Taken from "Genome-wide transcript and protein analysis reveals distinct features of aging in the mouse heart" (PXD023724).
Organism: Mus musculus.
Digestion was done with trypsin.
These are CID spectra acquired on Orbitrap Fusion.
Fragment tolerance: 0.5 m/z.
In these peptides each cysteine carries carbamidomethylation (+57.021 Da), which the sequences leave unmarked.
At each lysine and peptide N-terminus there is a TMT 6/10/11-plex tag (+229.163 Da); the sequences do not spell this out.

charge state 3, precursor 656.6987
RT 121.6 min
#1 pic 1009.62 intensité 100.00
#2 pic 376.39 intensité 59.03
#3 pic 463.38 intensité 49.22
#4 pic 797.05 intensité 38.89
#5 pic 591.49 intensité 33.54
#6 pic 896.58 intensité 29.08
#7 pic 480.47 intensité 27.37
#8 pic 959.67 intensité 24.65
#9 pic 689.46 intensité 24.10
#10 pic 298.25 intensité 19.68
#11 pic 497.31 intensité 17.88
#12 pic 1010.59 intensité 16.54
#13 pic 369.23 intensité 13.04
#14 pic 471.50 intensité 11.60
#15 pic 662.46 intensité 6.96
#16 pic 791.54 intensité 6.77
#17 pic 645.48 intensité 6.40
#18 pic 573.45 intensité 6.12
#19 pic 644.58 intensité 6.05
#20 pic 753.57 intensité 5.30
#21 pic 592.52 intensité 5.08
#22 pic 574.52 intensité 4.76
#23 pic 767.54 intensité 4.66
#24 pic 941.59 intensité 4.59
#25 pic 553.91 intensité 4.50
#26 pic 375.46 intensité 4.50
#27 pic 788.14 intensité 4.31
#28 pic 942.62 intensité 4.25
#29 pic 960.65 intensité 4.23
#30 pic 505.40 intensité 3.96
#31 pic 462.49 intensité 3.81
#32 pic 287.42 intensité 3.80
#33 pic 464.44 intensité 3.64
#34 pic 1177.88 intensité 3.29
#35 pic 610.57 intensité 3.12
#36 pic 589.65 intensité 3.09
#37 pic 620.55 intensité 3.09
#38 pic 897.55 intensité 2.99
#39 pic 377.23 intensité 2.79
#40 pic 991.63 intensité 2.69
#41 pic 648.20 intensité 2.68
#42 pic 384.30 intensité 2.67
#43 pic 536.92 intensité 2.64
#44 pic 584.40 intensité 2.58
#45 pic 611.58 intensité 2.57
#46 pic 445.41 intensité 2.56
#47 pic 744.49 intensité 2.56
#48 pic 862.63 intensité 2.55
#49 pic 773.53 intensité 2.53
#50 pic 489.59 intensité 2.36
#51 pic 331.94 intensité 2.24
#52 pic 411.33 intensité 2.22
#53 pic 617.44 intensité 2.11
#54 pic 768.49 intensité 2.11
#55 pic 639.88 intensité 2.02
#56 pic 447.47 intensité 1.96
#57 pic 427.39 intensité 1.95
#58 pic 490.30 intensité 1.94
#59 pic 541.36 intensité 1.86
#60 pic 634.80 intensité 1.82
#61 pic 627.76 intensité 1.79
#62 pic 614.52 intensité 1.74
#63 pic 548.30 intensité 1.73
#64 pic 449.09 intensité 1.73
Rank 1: YGVAFELPAEAQSK
Match probability: 0.99
Mods: only the fixed ones
Precursor error: -1.4 ppm
Backbone bonds with an ion: 10 of 13
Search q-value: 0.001
Order taken from the database: Y1-A4
Labelled peaks:
- 376.39: y1
- 377.23: y1 isotope
- 445.41: y2-H2O
- 463.38: y2
- 464.44: y2 isotope
- 471.50: y7-H2O++
- 480.47: y7++
- 505.40: b7++
- 536.92: y8++
- 553.91: b8++
- 573.45: y3-H2O
- 591.49: y3
- 592.52: y3 isotope
- 620.55: b4
- 644.58: y4-H2O
- 662.46: y4
- 689.46: b11++
- 744.49: b12-H2O++
- 753.57: b12++
- 767.54: b5
- 768.49: b5 isotope
- 773.53: y5-H2O
- 791.54: y5
- 797.05: b13++
- 862.63: y6
- 896.58: b6
- 897.55: b6 isotope
- 941.59: y7-H2O
- 959.67: y7
- 960.65: y7 isotope
- 991.63: b7-H2O
- 1009.62: b7
- 1010.59: b7 isotope
- 1177.88: b9